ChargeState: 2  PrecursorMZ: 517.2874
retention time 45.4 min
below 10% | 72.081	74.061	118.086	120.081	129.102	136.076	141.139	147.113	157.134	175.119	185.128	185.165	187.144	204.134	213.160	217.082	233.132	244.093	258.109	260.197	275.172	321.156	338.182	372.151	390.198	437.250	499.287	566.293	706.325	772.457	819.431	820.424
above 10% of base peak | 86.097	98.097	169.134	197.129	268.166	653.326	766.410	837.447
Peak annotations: 175.119 -> y1; 338.182 -> y2; 437.250 -> y3; 566.293 -> y4; 653.326 -> y5; 766.410 -> y6; 837.447 -> y7; 197.129 -> b2; 268.166 -> b3; 321.156 -> y2-NH3; 819.431 -> y7-H2O; 820.424 -> y7-NH3; 169.134 -> a2; 157.134 -> int(AL-CO); 185.128 -> int(AL); 217.082 -> int(SE); 72.081 -> imm V; 86.097 -> imm L/I; 136.076 -> imm Y
Top candidate: [Delta:H(2)C(2)]-AVALSEVYR (moderate)
Precursor neutral mass: 1032.560 Da

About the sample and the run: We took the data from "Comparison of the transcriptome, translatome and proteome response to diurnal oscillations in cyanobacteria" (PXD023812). Sample: Synechocystis sp. PCC 6803 substr. GT-I. Recorded for this sample: strain: PCC 6803 substrain GT-I; material: cells; medium: BG-11; setting: turbidostat photobioreactor, artificial day-night light regime, 7% CO2. The digest was prepared with trypsin. MS/MS on Q Exactive HF, fragmentation by HCD.